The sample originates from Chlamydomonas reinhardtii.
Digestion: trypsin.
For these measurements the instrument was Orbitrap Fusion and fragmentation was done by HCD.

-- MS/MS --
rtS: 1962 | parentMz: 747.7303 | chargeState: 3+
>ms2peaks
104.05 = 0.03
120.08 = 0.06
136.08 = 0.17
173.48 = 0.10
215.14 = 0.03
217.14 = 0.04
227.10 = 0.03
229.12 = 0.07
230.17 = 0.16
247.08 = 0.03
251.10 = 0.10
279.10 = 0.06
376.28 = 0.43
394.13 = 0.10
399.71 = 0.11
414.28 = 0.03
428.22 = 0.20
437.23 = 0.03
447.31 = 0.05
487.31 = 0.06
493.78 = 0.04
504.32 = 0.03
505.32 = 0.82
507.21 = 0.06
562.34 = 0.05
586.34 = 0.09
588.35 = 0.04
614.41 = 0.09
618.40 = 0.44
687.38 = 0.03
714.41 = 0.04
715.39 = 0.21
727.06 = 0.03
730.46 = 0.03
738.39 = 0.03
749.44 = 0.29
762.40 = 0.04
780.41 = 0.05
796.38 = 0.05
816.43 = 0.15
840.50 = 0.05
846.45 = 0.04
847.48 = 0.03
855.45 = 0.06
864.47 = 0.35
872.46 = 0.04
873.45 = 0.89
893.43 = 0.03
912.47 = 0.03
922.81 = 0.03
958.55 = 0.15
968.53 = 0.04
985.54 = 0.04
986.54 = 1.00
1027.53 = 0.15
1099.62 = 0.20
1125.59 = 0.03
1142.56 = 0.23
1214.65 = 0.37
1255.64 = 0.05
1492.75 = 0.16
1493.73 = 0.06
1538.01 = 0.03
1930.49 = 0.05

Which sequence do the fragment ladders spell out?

The precursor is at m/z 747.7303, its charge is 3+, and its neutral mass is 2240.169 Da.

y series | from C-terminus | start H2O + H+ (19.018):
y1 376.28: +357.26 = K(+229.16)
y2 505.32: +129.04 = E
y3 618.40: +113.08 = L/I
y4 749.44: +131.04 = M
y5 864.47: +115.03 = D
y6 1027.53: +163.06 = Y
y7 1142.56: +115.03 = D
y8 1255.64: +113.08 = L/I
From the last y ion up to MH+: 985.54 = an open gap

b series (read from the N-terminus; start 1.007, a proton):
b 586.34: +585.33 = an open gap
b 715.39: +129.05 = E
b 816.43: +101.04 = T
b 873.45: +57.02 = G
b 986.54: +113.09 = L/I
b 1099.62: +113.08 = L/I
b 1214.65: +115.03 = D
b 1492.75: +278.10 = a gap consistent with D + Y, or F + M

These steps get as far as [585.33]ETGLLDYDMLEK[TMT6plex], leaving the gaps open. Mass does not tell L from I, so L stands for either.

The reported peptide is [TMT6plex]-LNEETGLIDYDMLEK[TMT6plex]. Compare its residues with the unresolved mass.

585.33 Da is [TMT6plex]-LNE, whose residues add up to 585.333.
The whole peptide comes to 2240.165 Da, against 2240.169 measured.

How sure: 99%
Peak annotations: 986.54 is b(7); 873.45 is b(6); 505.32 is y(2); 618.40 is y(3); 376.28 is y(1); 1214.65 is b(9); 864.47 is y(5); 749.44 is y(4); 1142.56 is y(7); 715.39 is b(4); 1099.62 is b(8); 136.08 is imm. Y; 1492.75 is b(11); 230.17 is tag ion; 816.43 is b(5); 1027.53 is y(6); 958.55 is a(7); 251.10 is DY-CO internal; 394.13 is DYD internal; 586.34 is b(3); 229.12 is ID internal; 487.31 is y(2)-H2O; 507.21 is IDYD internal; 279.10 is DY internal; 1255.64 is y(8); 846.45 is y(5)-H2O; 968.53 is b(7)-H2O; 104.05 is imm. M; 247.08 is DM internal